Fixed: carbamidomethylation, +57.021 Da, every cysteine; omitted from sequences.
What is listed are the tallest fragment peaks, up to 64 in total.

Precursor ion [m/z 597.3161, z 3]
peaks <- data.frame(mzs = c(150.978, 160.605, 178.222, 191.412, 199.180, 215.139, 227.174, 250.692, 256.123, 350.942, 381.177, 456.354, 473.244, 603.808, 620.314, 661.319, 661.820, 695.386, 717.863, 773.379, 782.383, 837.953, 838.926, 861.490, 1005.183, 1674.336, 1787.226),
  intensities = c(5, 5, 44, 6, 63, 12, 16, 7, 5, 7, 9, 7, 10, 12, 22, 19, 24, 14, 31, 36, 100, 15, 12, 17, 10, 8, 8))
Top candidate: LIEIDDTEKIFSNPR, probability 99%
Modifications: none; Theoretical neutral mass: 1788.9258 Da; Precursor error: +0.4 ppm; Intensity explained: 69%; Cleavages seen: 8 of 14; Protein: Phosphate import ATP-binding protein PstB (pstB, A0R4C0); Residues: 231-245; Protein's organism: Mycolicibacterium smegmatis; Precursor neutral mass: 1788.926 Da; Stretches of unproven order: D6-E8, K9-I10, S12-R15
Labelled peaks: 473.244 y4; 620.314 y5; 861.490 y7; 603.808 y10^2; 661.319 y11^2; 717.863 y12^2; 782.383 y13^2; 838.926 y14^2; 227.174 b2; 773.379 y13-18^2; 199.180 a2; 661.820 y11^2 13C

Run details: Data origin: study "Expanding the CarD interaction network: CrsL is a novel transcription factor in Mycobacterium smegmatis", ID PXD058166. Material from Mycolicibacterium smegmatis was analysed. Recorded for this sample: material: cells; genotype: CarD-FLAG; treatment: anhydrotetracycline induction; dose: 1 ng/mL anhydrotetracycline; time: stationary phase (24 h); medium: Middlebrook 7H9 with 0.2% glycerol and 0.05% Tween 80; extract: anti-FLAG immunoprecipitation eluate. The digestion used trypsin. The instrument was Orbitrap Fusion Lumos, and the fragmentation method was HCD.